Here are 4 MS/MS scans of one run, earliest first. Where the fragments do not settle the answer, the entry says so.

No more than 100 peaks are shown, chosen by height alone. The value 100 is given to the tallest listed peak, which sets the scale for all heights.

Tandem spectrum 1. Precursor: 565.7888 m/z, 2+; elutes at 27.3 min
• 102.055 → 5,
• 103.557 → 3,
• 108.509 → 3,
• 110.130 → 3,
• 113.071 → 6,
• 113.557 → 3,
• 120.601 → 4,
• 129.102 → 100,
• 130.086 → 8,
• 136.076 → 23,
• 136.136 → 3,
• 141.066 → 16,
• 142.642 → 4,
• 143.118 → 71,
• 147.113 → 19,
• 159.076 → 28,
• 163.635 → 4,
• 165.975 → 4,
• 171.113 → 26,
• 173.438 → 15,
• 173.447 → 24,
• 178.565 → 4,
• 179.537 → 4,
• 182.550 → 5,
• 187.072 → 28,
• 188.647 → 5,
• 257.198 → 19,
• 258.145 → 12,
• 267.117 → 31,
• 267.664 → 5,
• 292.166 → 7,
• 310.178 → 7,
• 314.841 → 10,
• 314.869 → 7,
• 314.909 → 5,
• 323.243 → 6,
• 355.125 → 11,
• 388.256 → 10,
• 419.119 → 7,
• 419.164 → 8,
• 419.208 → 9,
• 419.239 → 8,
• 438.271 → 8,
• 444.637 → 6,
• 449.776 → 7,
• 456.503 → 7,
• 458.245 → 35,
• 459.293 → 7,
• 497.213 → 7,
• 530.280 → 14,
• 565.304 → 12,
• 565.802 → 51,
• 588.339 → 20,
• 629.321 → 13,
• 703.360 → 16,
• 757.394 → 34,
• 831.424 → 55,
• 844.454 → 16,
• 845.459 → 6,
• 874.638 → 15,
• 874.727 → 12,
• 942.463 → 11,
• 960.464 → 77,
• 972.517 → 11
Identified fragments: y1 +K at 147.113 | y3 +LQ at 388.256 | y4 +A at 459.293 | y5 +E at 588.339 | y6 +D at 703.360 | y8 +GA at 831.424 | y9 +E at 960.464 | b2 +AV at 171.113 | y1-H2O at 129.102 | y1-NH3 at 130.086 | y2-NH3 at 258.145 | a2 at 143.118 | imm. E at 102.055
Suggested sequence: AVEGADEALQK, probability 0.99

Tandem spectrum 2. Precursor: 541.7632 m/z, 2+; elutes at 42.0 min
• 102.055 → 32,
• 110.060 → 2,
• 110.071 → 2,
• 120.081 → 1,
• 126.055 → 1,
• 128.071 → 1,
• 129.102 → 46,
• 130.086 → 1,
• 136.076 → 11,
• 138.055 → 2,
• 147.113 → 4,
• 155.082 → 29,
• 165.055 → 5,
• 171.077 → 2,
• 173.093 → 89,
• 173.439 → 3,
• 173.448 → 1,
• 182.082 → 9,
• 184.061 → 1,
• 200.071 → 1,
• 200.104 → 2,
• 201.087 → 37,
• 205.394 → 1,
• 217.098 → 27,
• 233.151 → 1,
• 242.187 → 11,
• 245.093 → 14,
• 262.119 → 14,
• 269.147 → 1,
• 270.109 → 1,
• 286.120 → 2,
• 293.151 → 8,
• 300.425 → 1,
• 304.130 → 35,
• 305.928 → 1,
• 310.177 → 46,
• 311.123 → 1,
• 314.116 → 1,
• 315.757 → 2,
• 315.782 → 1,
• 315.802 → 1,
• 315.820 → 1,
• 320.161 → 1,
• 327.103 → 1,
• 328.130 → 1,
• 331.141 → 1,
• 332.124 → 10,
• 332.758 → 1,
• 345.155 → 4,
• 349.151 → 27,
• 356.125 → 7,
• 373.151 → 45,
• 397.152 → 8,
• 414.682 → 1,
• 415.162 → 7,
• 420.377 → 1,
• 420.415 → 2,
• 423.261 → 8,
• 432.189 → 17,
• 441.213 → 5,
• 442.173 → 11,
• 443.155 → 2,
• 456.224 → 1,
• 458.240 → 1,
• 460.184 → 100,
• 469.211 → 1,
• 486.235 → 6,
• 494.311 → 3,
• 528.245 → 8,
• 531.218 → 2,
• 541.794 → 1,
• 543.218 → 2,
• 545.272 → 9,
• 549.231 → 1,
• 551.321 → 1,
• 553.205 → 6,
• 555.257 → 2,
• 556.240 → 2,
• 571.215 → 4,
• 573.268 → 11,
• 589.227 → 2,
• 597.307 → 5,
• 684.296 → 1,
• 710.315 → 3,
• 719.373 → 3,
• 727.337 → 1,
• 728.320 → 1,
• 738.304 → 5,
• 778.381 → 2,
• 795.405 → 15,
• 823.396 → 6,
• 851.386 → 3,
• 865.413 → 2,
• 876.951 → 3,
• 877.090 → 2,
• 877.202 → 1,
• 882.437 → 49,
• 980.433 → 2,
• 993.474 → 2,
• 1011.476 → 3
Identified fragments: none made
Suggested sequence: none found

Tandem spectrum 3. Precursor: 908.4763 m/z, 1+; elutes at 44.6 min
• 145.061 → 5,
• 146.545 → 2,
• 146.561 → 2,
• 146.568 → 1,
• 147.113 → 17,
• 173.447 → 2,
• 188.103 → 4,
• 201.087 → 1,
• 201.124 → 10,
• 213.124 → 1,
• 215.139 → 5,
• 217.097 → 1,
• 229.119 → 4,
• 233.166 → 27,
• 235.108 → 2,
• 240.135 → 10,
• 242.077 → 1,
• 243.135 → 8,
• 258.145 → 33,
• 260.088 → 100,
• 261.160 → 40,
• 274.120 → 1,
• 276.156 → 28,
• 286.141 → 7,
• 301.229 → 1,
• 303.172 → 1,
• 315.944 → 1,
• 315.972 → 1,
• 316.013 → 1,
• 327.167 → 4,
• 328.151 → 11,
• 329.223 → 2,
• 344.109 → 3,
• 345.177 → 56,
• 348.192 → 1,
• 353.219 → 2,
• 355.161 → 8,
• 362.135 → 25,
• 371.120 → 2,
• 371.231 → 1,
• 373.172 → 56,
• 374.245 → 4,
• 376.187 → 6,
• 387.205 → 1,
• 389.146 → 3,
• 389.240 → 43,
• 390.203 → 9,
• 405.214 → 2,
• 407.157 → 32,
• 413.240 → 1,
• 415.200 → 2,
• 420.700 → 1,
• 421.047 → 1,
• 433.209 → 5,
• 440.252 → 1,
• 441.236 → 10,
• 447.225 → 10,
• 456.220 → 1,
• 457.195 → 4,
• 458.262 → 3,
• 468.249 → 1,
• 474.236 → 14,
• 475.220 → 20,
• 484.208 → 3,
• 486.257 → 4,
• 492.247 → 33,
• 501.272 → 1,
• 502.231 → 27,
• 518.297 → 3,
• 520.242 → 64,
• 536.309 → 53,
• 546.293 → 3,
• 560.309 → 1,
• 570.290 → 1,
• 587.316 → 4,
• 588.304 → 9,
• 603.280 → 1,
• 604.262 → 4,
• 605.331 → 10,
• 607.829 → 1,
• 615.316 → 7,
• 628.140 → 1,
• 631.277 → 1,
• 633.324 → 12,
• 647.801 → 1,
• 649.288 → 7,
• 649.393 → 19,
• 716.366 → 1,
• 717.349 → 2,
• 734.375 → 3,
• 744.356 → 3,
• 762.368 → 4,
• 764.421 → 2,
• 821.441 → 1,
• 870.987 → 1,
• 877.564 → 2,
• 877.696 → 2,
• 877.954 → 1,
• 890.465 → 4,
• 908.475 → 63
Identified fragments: y1 +K at 147.113 | y2 +E at 276.156 | y3 +L at 389.240 | y4 +F at 536.309 | y5 +I at 649.393 | y6 +D at 764.421 | y7 +G at 821.441 | b2 +SG at 145.061 | b3 +D at 260.088 | b4 +I at 373.172 | b5 +F at 520.242 | b6 +L at 633.324 | b7 +E at 762.368 | y2-H2O at 258.145 | y3-H2O at 371.231 | y4-H2O at 518.297 | b4-H2O at 355.161 | b5-H2O at 502.231 | b6-H2O at 615.316 | b7-H2O at 744.356 | a4 at 345.177 | a5 at 492.247 | a6 at 605.331 | a7 at 734.375 | precursor-H2O at 890.465 | precursor at 908.475 | int. DI-CO at 201.124 | int. LE-CO at 215.139 | int. DI at 229.119 | int. IF-CO at 233.166 | int. LE at 243.135 | int. IF at 261.160 | int. GDI at 286.141 | int. IFL at 374.245 | int. DIF at 376.187 | int. FLE at 390.203 | int. GDIF at 433.209
Suggested sequence: SGDIFLEK, probability 0.99

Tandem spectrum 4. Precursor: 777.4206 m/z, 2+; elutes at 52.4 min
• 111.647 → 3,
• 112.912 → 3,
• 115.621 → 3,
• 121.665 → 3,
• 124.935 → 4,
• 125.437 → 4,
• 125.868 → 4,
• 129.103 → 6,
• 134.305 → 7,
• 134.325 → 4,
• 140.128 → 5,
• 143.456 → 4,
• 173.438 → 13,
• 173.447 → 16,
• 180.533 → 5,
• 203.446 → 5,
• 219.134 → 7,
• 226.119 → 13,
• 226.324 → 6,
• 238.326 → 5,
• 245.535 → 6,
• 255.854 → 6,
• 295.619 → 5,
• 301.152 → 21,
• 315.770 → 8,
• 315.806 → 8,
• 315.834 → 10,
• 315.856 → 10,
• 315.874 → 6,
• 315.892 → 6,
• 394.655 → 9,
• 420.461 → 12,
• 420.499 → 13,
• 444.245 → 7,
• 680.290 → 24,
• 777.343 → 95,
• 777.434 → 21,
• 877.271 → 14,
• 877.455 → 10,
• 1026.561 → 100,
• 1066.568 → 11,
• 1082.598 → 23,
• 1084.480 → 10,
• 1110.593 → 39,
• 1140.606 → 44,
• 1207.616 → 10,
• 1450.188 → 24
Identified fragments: y2 +SL at 219.134 | y4 +PQ at 444.245 | y9 at 1026.561 | y10 +N at 1140.606 | b3 +VSN at 301.152 | b10 at 1110.593 | a10 at 1082.598
Suggested sequence: VSNLNPERVTPQSL, probability 0.90

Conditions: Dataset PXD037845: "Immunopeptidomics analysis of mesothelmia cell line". The sample was obtained from Homo sapiens. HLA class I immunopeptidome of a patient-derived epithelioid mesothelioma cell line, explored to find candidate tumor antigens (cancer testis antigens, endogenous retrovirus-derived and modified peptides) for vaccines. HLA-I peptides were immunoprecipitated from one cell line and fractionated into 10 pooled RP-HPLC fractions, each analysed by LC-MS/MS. Enzyme field: none; sample not digested. Mass spectrometer used: Orbitrap Fusion.